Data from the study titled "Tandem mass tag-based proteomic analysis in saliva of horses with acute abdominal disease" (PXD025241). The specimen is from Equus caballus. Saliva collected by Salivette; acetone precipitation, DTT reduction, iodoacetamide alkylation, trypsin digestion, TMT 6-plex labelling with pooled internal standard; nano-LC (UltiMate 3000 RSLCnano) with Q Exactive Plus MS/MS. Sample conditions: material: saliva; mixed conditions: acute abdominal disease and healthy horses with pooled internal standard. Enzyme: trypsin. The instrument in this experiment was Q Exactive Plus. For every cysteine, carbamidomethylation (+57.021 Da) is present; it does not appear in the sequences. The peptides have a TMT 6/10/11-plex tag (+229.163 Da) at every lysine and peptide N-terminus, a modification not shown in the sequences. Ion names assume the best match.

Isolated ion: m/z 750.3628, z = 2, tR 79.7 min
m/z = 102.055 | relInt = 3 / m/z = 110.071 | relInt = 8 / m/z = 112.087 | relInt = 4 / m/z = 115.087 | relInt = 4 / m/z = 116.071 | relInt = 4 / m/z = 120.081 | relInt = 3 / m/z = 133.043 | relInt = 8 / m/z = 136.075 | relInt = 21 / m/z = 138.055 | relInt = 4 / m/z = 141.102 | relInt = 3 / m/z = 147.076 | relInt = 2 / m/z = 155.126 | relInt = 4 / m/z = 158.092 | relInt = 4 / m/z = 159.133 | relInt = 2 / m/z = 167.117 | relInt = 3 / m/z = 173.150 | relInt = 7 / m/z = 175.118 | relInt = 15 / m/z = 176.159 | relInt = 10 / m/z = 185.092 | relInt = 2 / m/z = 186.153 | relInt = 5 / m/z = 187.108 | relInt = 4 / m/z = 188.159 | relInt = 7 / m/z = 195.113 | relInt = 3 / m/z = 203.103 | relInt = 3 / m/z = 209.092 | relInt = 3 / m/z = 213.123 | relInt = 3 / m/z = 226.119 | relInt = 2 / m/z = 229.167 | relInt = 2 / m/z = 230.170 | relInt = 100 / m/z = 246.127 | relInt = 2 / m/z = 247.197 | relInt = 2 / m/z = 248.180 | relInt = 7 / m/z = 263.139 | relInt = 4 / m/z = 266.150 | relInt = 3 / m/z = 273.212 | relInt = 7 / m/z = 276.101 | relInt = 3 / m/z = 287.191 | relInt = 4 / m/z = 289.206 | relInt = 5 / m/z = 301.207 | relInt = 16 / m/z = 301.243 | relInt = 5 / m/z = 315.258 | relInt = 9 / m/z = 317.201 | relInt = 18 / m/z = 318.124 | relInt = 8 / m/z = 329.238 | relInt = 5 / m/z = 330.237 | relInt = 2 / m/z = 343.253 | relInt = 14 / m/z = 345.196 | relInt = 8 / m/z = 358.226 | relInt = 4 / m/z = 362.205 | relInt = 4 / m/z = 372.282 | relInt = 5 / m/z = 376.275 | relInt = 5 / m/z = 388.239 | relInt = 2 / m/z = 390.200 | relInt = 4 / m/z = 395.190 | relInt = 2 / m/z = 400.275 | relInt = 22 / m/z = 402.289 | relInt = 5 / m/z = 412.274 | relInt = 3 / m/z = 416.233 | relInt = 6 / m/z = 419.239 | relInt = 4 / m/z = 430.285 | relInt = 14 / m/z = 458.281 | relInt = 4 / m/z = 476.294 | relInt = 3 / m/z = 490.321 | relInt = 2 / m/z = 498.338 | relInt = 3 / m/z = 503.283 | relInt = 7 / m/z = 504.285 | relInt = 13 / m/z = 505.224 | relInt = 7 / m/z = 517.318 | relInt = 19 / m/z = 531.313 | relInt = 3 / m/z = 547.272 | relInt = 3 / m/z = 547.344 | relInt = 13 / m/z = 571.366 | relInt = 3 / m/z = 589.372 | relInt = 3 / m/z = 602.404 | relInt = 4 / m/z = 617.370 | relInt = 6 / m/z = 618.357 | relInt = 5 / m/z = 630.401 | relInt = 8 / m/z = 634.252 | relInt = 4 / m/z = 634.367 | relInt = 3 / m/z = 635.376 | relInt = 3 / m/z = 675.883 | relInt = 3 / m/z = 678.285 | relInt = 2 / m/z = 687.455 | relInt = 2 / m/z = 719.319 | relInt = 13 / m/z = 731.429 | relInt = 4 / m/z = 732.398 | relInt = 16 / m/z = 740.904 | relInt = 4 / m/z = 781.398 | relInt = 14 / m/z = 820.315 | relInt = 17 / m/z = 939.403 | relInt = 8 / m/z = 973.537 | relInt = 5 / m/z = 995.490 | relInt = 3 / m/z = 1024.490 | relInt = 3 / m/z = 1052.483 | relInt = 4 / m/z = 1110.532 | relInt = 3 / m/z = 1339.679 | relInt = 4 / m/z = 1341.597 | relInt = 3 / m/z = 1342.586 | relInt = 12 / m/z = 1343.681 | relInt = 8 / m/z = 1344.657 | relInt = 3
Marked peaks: 175.118: y1 +R; 781.398: y6; 995.490: y8 +VD; 1110.532: y9 +D; 390.200: b1 +C; 505.224: b2 +D; 719.319: b4 +VD; 939.403: b6 +YG; 1052.483: b7 +L; 158.092: y1-NH3; 318.124: y2-NH3; 362.205: a1; 1024.490: a7; 112.087: immonium R-NH3; 133.043: immonium C(cam); 136.075: immonium Y; 230.170: whole tag
ID: CDVDYGLICR
ID confidence: 0.99
Modifications: only the fixed ones | Elemental formula: C60[13C]4H103N16[15N]O20S2 | Mass error: -0.1 ppm | Share of listed intensity explained: 32% | Bonds covered: 6 of 9 | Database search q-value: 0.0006 | Protein match: Mucin 5AC, oligomeric mucus/gel-forming (A0A9L0SP35) | Residues: 509-518 | Taxon: Equus caballus | Observed mass: 1498.711 Da